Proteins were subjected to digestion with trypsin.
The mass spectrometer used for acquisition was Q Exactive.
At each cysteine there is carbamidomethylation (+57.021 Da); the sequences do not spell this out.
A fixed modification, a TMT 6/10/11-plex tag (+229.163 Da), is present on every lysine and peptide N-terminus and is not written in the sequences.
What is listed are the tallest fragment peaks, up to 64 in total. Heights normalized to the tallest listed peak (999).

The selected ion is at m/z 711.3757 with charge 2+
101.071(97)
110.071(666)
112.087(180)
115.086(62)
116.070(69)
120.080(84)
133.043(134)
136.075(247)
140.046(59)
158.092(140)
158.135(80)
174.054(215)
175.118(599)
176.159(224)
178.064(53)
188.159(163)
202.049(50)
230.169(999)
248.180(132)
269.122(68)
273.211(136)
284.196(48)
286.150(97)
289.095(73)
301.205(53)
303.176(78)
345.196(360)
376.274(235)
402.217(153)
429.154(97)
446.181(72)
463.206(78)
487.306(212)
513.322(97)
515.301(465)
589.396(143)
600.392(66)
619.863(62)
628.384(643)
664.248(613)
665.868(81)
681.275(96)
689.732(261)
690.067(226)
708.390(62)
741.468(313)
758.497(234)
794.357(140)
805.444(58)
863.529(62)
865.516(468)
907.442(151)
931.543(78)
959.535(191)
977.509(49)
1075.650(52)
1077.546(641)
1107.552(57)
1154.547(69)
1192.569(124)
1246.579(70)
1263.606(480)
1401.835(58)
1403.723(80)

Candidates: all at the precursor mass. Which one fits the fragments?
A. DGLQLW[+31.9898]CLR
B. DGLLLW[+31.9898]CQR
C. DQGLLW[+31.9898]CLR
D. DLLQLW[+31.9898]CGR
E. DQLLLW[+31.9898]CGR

Candidate B: DGLLLW[+31.9898]CQR. Matching b and y ions: 6 for A, 13 for B, 3 for C, 3 for D and 3 for E.

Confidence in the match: 0.90
Marked peaks: 101.071 = immonium Q | 112.087 = immonium R-NH3 | 133.043 = immonium C(cam) | 158.092 = y1-NH3 | 175.118 = y1 | 230.169 = cleaved tag | 284.196 = internal-GLL | 286.150 = y2-NH3 | 289.095 = internal-CQ | 303.176 = y2 | 345.196 = b1 | 402.217 = b2 | 446.181 = y3-NH3 | 463.206 = y3 | 487.306 = a3 | 515.301 = b3 | 600.392 = a4 | 628.384 = b4 | 664.248 = y4-NH3 | 681.275 = y4 | 741.468 = b5 | 794.357 = y5 | 907.442 = y6 | 931.543 = a6 | 959.535 = b6 | 1077.546 = y8